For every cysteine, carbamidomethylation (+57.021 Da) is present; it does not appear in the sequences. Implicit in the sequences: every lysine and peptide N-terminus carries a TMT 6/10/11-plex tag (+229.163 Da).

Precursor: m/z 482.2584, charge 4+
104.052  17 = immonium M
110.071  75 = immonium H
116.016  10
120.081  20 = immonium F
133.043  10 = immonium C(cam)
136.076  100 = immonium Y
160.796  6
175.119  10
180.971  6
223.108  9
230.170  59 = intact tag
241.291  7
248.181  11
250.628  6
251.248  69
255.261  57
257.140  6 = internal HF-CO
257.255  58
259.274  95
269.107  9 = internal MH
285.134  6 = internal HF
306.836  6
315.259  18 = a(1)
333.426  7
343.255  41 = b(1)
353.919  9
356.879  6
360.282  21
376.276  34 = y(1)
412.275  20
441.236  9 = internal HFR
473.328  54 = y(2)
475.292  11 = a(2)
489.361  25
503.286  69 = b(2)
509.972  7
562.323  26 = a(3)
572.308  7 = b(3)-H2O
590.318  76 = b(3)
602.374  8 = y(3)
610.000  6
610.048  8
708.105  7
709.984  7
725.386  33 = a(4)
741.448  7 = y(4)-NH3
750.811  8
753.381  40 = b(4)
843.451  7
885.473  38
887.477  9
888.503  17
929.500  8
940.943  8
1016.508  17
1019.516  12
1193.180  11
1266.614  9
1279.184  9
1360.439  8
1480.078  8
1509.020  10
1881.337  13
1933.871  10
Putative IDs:
#1 LCSYMHFREPK - 0.99
PTMs: only the fixed ones; Chemical formula: C81[13C]8H138N20[15N]2O21S2; Monoisotopic mass: 1925.0057 Da; Error: -0.6 ppm; Share of listed intensity explained: 52%; Taxon: Mytilus galloprovincialis; Precursor neutral mass: 1925.004 Da

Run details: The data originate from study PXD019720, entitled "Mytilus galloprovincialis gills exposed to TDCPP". The biological material was derived from Mytilus galloprovincialis. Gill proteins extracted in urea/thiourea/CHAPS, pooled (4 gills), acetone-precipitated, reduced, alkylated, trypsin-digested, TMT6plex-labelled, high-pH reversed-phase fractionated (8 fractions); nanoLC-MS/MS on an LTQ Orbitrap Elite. Experimental condition: run type: fraction series; material: gills; mixed conditions: control, solvent control (acetone) and TDCPP 10 µg/L at 7 and 28 days; extract: high pH reversed-phase peptide fraction; fraction: fraction 7. Proteolytic enzyme: trypsin. Instrument for these spectra: LTQ Orbitrap Elite.